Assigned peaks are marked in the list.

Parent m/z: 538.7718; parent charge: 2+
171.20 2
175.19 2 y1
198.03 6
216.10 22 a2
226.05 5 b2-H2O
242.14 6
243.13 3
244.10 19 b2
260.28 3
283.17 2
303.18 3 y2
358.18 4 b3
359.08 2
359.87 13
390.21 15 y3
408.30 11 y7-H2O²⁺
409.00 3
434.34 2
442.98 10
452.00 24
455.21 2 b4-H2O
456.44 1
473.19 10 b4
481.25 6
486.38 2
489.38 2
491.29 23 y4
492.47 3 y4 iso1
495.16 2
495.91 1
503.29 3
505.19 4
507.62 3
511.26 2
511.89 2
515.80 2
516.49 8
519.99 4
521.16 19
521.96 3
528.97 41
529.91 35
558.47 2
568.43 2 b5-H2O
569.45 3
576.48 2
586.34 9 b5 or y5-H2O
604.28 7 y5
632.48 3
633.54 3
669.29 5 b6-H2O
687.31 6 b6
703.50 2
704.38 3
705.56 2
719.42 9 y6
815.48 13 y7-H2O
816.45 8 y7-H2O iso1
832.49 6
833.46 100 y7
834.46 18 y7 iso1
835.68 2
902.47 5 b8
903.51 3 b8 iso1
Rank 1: [+57.0215]-SVNDLTSQR
Est. probability: 45%
Runners-up: something unlisted, probability 55%
Measured neutral mass: 1075.529 Da

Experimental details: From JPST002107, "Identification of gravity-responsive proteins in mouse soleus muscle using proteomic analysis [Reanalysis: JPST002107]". The sample was prepared from Mus musculus. Peptides were produced with trypsin as the protease. Acquisition details: instrument LTQ Orbitrap Elite, fragmentation CID. The fragment scans are low resolution (about ±0.5 m/z).